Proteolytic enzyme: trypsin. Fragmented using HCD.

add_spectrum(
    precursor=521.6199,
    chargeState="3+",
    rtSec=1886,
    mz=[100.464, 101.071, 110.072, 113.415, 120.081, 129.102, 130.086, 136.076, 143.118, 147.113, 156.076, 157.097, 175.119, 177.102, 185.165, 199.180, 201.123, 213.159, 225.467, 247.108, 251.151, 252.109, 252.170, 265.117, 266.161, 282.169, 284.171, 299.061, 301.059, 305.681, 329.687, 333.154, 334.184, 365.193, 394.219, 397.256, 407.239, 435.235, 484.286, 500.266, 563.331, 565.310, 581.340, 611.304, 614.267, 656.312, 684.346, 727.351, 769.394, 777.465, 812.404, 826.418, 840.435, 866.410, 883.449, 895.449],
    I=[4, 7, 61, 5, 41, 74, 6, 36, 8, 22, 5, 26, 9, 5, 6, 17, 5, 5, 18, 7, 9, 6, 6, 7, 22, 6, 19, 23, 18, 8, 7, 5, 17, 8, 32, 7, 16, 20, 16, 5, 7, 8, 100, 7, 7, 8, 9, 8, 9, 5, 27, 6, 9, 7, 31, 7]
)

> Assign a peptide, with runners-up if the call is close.
#1 (+43.01)-LLNHYQAVPSLHK - fairly high

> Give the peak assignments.
Q immonium at 101.071, H immonium at 110.072, a1 at 129.102, y1-NH3 at 130.086, Y immonium at 136.076, y1 at 147.113, b1 at 157.097, int SL at 201.123, int LH at 251.151, int NH at 252.109, b2-H2O at 252.170, y2-H2O at 266.161, y5-H2O²⁺ at 282.169, y2 at 284.171, int LNH at 365.193, y3 at 397.256, int PSLH at 435.235, y4 at 484.286, y5-H2O at 563.331, y5 at 581.340, b5 at 684.346, b6 at 812.404, b7-NH3 at 866.410, b7 at 883.449

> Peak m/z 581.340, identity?
The ion observed at m/z 581.340 is y5. It represents the last 5 residues (PSLHK), charge 1+.

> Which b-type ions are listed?
b1, b5, b6 and b7.

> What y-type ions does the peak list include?
y1, y2, y3, y4 and y5.